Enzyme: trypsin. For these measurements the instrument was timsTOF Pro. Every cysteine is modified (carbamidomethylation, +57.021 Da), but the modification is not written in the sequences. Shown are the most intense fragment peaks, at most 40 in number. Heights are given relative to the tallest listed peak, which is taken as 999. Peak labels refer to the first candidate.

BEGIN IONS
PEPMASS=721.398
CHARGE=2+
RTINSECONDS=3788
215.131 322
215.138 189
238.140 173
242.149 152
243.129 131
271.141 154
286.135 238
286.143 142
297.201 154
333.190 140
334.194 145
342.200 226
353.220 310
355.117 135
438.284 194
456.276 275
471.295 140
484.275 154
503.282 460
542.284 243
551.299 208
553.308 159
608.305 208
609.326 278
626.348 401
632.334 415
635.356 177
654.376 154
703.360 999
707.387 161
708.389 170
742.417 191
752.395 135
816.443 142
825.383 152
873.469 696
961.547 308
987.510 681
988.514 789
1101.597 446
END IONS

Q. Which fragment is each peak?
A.
| m/z | ion |
|---|---|
| 703.360 | y6 |
| 988.514 | y9 isotope |
| 873.469 | y8 |
| 987.510 | y9 |
| 503.282 | y4 |
| 632.334 | y5 |
| 626.348 | b6 |
| 609.326 | b6-NH3 |
| 542.284 | y10-NH3^2 |
| 342.200 | b3 |
| 215.138 | a2 |
| 242.149 | GIA internal |
| 816.443 | y7 |

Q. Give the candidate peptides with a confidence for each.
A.
1. ELVLNGIAEENIK (99%)

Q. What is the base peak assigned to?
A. Ion: y6. m/z: 703.360. Corresponds to the last 6 residues (AEENIK), charge 1+.

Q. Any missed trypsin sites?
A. No.

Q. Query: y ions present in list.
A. y4, y5, y6, y7, y8 and y9.

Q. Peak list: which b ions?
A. b3 and b6.